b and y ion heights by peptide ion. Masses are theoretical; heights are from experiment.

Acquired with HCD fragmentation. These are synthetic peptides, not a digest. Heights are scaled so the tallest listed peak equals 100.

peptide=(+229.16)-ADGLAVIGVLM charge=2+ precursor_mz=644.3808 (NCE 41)
657.377;100 = b5, 756.445;78 = b6, 926.551;32 = b8, 586.340;29 = b4, 416.234;12 = b2, 263.142;11 = y2
869.529;11 = b7, 150.058;8 = y1, 473.256;7 = b3, 301.207;3 = b1, 1025.619;2 = b9

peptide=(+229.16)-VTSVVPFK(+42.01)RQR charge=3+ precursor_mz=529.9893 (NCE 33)
616.387;100 = b4, 437.256;65 = y6(2+), 517.318;50 = b3, 175.119;46 = y1, 715.455;45 = b5, 630.365;33 = y10(2+)
329.239;24 = b1, 873.505;15 = y6, 303.178;14 = y2, 707.424;14 = b10(2+), 643.395;12 = b9(2+), 486.791;10 = y7(2+)
315.196;7 = y4(2+), 579.841;6 = y9(2+), 459.279;4 = y3, 629.384;4 = y4, 230.143;3 = y3(2+), 536.325;3 = y8(2+)
776.453;2 = y5, 972.574;1 = y7

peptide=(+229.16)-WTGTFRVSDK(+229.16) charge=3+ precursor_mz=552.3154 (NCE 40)
376.276;100 = y1, 578.335;85 = y3, 675.366;56 = b4, 677.403;50 = y4, 640.335;45 = b9(2+), 491.303;30 = y2
574.319;30 = b3, 416.250;27 = b1, 620.348;23 = y9(2+), 489.772;20 = b6(2+), 822.435;18 = b5, 517.297;16 = b2
569.825;11 = y8(2+), 417.256;9 = y5(2+), 490.790;5 = y6(2+), 582.822;3 = b8(2+), 1138.642;3 = y8, 1239.689;3 = y9
539.306;2 = b7(2+), 541.314;2 = y7(2+), 1279.663;2 = b9

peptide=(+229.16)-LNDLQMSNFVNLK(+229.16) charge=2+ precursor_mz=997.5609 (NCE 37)
572.324;100 = b3, 376.276;58 = y1, 813.467;44 = b5, 603.403;43 = y3, 685.408;27 = b4, 489.360;24 = y2
1145.582;22 = b8, 944.507;21 = b6, 1292.651;21 = b9, 702.471;20 = y4, 343.254;19 = b1, 1050.615;17 = y7
1181.655;14 = y8, 457.297;13 = b2, 1391.719;11 = b10, 1422.798;11 = y10, 849.540;10 = y5, 1031.539;10 = b7
963.582;9 = y6, 1309.714;9 = y9, 1505.762;9 = b11, 1618.846;4 = b12, 1651.868;4 = y12, 1537.825;2 = y11

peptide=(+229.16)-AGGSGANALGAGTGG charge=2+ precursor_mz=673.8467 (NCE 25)
928.505;100 = b9, 815.421;73 = b8, 1056.564;55 = b11, 419.188;37 = y6, 985.526;37 = b10, 234.108;24 = y3
291.130;24 = y4, 744.384;22 = b7, 1113.585;16 = b12, 532.273;14 = y7, 362.167;13 = y5, 630.341;13 = b6
133.061;7 = y2, 301.207;3 = b1, 559.304;3 = b5, 415.250;2 = b3, 502.282;2 = b4, 603.310;2 = y8

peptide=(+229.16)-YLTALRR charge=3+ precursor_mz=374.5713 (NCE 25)
175.119;100 = y1, 506.318;83 = b2, 393.234;67 = b1, 474.297;67 = b6(2+), 607.365;33 = b3, 678.402;33 = b4
258.174;17 = y4(2+), 444.304;17 = y3, 515.341;17 = y4, 222.656;8 = y3(2+), 331.220;8 = y2, 616.389;8 = y5
791.486;8 = b5

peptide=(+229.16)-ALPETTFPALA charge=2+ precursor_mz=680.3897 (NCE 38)
414.291;100 = b2, 842.482;75 = b6, 989.551;46 = b7, 371.229;42 = y4, 640.387;36 = b4, 203.139;28 = y2
301.207;27 = b1, 741.434;27 = b5, 1157.640;8 = b9, 274.176;5 = y3, 511.344;3 = b3, 518.297;3 = y5
1086.603;2 = b8

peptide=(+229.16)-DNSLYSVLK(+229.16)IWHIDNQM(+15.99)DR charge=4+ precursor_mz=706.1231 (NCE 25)
639.033;100 = b12(3+), 676.728;50 = b13(3+), 739.935;50 = b9(2+), 794.310;50 = y6, 796.477;50 = b10(2+), 889.516;50 = b11(2+)
1044.453;50 = y8

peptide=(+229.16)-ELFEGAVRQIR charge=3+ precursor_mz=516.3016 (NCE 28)
400.248;100 = y7(2+), 748.408;30 = b4, 686.893;23 = b10(2+), 175.119;19 = y1, 619.365;15 = b3, 472.297;13 = b2
630.351;10 = b9(2+), 594.846;9 = y10(2+), 805.429;8 = b5, 359.213;5 = b1, 416.262;5 = y3, 876.466;5 = b6
538.304;4 = y9(2+), 566.322;4 = b8(2+), 288.203;3 = y2, 464.770;2 = y8(2+)

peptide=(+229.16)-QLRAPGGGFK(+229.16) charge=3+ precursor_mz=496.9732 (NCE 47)
358.229;100 = b1, 376.276;48 = y1, 314.211;45 = b3(2+), 120.081;40 = imm(F), 471.313;35 = b2, 694.409;26 = y5
791.461;18 = y6, 637.387;12 = y4, 523.344;9 = y2, 580.366;8 = y3, 396.234;6 = y6(2+), 483.788;4 = b8(2+)
627.414;4 = b3, 862.498;4 = y7, 398.256;3 = b5(2+), 455.277;3 = b7(2+), 262.176;2 = y2(2+), 349.729;1 = b4(2+)
509.803;1 = y8(2+), 557.322;1 = b9(2+), 966.568;1 = b8

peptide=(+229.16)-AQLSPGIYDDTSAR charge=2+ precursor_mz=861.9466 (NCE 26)
434.236;100 = y4, 629.382;93 = b4, 1094.511;73 = y10, 549.263;68 = y5, 542.350;55 = b3, 1289.657;52 = b10
429.266;47 = b2, 1181.543;43 = y11, 1174.631;41 = b9, 301.207;34 = b1, 1294.627;26 = y12, 896.540;23 = b7
175.119;22 = y1, 1422.686;18 = y13, 827.353;12 = y7, 997.458;9 = y9, 1059.604;9 = b8, 783.456;8 = b6
1548.774;8 = b13, 664.290;5 = y6, 246.156;4 = y2, 333.188;4 = y3, 1390.705;4 = b11, 1477.737;4 = b12
940.437;3 = y8, 547.759;2 = y10(2+)

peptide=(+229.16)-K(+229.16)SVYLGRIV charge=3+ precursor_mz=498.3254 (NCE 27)
387.271;100 = y3, 720.440;72 = y6, 468.800;68 = b4(2+), 525.342;49 = b5(2+), 294.218;46 = b1(2+), 337.734;23 = b2(2+)
118.086;22 = y1, 231.170;20 = y2, 444.293;20 = y4, 906.541;17 = y8, 819.509;15 = y7

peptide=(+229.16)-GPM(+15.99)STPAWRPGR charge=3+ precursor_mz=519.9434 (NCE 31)
420.235;100 = y7(2+), 329.193;56 = y3, 175.119;50 = y1, 470.759;44 = y8(2+), 839.464;42 = y7, 719.360;39 = b5
531.280;34 = b3, 287.192;31 = b1, 615.319;23 = b9(2+), 618.312;23 = b4, 692.356;23 = b11(2+), 671.374;20 = y5
636.319;17 = y11(2+), 336.190;9 = y5(2+), 485.294;9 = y4, 742.411;8 = y6, 887.449;8 = b7, 232.140;5 = y2
243.151;5 = y4(2+), 165.100;2 = y3(2+), 1073.529;2 = b8